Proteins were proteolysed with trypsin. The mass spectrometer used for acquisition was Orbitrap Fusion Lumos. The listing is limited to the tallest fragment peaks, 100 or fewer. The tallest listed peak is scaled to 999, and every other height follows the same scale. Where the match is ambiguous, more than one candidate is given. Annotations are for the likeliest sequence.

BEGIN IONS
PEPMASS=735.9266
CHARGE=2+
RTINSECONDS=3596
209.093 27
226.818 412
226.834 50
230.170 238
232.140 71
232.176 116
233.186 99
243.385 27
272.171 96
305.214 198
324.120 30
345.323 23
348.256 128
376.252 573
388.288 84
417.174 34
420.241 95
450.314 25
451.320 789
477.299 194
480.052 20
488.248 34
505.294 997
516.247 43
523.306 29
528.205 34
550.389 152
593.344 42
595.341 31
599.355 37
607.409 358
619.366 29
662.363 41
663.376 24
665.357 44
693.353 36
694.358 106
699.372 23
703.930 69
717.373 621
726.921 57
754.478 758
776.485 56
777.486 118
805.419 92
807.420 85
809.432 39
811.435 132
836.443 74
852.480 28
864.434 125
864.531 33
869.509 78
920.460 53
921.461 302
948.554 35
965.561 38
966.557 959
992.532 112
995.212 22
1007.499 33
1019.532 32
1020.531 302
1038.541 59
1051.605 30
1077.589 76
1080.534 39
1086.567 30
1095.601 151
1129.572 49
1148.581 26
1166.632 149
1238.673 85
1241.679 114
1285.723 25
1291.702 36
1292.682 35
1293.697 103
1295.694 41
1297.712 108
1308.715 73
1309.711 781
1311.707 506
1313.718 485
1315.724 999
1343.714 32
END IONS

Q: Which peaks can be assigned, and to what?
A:
451.320 y1
550.389 y2
607.409 y3
754.478 y4
869.509 y5
966.557 y6
1095.601 y7
376.252 b1
505.294 b2
717.373 b4
864.434 b5
921.461 b6
1020.531 b7
852.480 y5-NH3
948.554 y6-H2O
1077.589 y7-H2O
348.256 a1
477.299 a2
836.443 a5
992.532 a7
726.921 precursor-H2O^2
417.174 int PDFG
516.247 int PDFGV
305.214 intact tag

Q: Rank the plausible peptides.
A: [TMTpro]-AEPDFGVK[TMTpro]
Confidence: 0.99
Lower-ranked matches: none found

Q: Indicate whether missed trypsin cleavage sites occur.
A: None.

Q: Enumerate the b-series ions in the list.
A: b1, b2, b4, b5, b6 and b7.

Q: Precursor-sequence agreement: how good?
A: The theoretical m/z is 735.9260, which gives an error of +0.8 ppm.